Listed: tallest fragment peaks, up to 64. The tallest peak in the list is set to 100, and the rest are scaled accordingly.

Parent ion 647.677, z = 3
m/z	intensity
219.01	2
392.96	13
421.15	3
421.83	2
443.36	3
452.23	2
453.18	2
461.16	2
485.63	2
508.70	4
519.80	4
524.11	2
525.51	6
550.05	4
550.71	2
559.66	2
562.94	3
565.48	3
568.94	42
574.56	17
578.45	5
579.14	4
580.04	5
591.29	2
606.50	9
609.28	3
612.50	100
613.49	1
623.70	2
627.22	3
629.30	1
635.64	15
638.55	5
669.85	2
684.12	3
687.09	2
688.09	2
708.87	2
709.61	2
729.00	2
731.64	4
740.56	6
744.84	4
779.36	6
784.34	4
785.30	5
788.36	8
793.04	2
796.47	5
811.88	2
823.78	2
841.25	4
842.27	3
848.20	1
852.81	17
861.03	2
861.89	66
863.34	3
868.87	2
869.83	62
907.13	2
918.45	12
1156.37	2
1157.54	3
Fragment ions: 219.01 is y2 | 452.23 is b9(2+) | 609.28 is b12(2+) | 744.84 is b15(2+) | 788.36 is b16(2+) | 852.81 is b17-18(2+) | 861.89 is b17(2+) | 918.45 is b18(2+)
Match: RPGGHLVSVLNSAEASFLS, probability 99%
Calculated monoisotopic mass: 1940.0116 Da; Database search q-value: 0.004; From protein: Regenerating islet-derived protein 3-beta (Reg3b, P35230); Species: Mus musculus; Observed mass: 1940.009 Da; Residues whose order the peaks leave open: R1-V9, L10-S12, A13-A15

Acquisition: Digestion: trypsin. The peptide ions were fragmented by CID; the mass spectrometer was Orbitrap Fusion Lumos. MS2 resolution: low (0.5 m/z tolerance).